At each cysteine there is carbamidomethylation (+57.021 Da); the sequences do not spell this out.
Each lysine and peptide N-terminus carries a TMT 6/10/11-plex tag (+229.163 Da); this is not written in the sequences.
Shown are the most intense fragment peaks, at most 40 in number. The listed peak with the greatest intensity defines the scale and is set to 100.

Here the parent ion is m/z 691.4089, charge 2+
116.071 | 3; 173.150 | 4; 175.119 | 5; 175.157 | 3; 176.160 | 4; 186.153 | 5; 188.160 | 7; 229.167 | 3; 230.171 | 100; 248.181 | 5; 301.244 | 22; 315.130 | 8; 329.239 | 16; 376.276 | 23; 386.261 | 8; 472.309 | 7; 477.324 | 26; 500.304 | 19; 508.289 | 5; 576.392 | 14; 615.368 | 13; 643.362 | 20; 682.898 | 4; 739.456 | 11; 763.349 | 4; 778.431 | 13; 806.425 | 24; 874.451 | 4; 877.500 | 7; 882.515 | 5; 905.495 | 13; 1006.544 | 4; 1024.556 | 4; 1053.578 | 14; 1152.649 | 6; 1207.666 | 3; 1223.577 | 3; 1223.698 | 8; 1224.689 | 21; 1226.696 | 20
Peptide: VGNE(+14.02)YVTK
Probability: 0.90
Alternatives: n/a
PTMs: methylation on E4
Mass error: +1.0 ppm
Matched intensity: 76%
Cleavages seen: 7 of 7
Order not fixed by the main ion series: none
Interpreted peaks:
116.071 | 3 [unknown]; 173.150 | 4 [unknown]; 175.119 | 5 [unknown]; 175.157 | 3 [unknown]; 176.160 | 4 [unknown]; 186.153 | 5 [unknown]; 188.160 | 7 [unknown]; 229.167 | 3 [unknown]; 230.171 | 100 [tag ion]; 248.181 | 5 [unknown]; 301.244 | 22 [a1]; 315.130 | 8 [internal-GNE(+14.02)]; 329.239 | 16 [b1]; 376.276 | 23 [y1]; 386.261 | 8 [b2]; 472.309 | 7 [a3]; 477.324 | 26 [y2]; 500.304 | 19 [b3]; 508.289 | 5 [unknown]; 576.392 | 14 [y3]; 615.368 | 13 [a4]; 643.362 | 20 [b4]; 682.898 | 4 [precursor-NH3++]; 739.456 | 11 [y4]; 763.349 | 4 [unknown]; 778.431 | 13 [a5]; 806.425 | 24 [b5]; 874.451 | 4 [unknown]; 877.500 | 7 [a6]; 882.515 | 5 [y5]; 905.495 | 13 [b6]; 1006.544 | 4 [b7]; 1024.556 | 4 [unknown]; 1053.578 | 14 [y7]; 1152.649 | 6 [unknown]; 1207.666 | 3 [unknown]; 1223.577 | 3 [unknown]; 1223.698 | 8 [unknown]; 1224.689 | 21 [unknown]; 1226.696 | 20 [unknown]

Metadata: Taxon: Mus musculus. Sample conditions: strain: C57BL/6 background; material: tibialis anterior muscle; health: mixed: healthy and Duchenne muscular dystrophy models; time: 16 weeks of age; multiplexed genotypes: wild type, mdx, mdx52 (3 mice each). The digestion used trypsin. Measured on Q Exactive (HCD).